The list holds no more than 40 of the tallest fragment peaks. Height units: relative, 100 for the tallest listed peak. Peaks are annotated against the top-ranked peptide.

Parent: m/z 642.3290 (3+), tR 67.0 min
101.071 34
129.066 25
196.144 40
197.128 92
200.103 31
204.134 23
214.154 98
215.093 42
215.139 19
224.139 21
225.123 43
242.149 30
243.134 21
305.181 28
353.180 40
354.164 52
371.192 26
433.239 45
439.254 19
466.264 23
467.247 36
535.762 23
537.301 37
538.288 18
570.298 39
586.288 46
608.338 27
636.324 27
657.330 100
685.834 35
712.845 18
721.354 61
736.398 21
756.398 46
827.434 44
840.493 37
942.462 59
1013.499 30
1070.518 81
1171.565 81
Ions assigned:
204.134,y2+ +GK
305.181,y3+ +T
433.239,y5+ +GA
570.298,y6+ +H
657.330,y7+ +S
756.398,y8+ +V
827.434,y9+ +A
942.462,y10+ +D
1013.499,y11+ +A
1070.518,y12+ +G
535.762,y12++
1171.565,y13+ +T
586.288,y13++
685.834,y15++ +AQ
721.354,y16++ +A
242.149,b2+ +QI
371.192,b3+ +E
712.845,y16-NH3++
224.139,b2-H2O+
225.123,b2-NH3+
353.180,b3-H2O+
354.164,b3-NH3+
466.264,b4-H2O+
467.247,b4-NH3+
537.301,b5-H2O+
538.288,b5-NH3+
608.338,b6-H2O+
736.398,b7-H2O+
101.071,a1+
214.154,a2+
636.324,prec-H2O+++
129.066,internal-GA
200.103,internal-AQ
215.139,internal-IE-CO
243.134,internal-IE
Best hit: QIEIAAQTGADAVSHGATGK
How sure: almost certain
Elemental formula: C80H133N25O30; Mass error: +0.1 ppm; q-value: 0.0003; Neutral mass: 1923.965 Da; Residues the ladder does not order: Q1-I2, A6-Q7, G16-A17, G19-K20

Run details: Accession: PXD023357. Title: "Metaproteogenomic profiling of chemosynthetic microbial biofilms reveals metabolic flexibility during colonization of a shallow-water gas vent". Sample conditions: organism: microbial mat metagenome (Epsilon- and Gammaproteobacteria); material: filamentous microbial biofilm; setting: shallow-water marine gas vent, about 3 m depth; extract: total protein, Laemmli buffer and urea, in-gel trypsin digest; method: label-free nanoLC-MS/MS, C18, Q Exactive HF, data-dependent acquisition. Digestion: trypsin.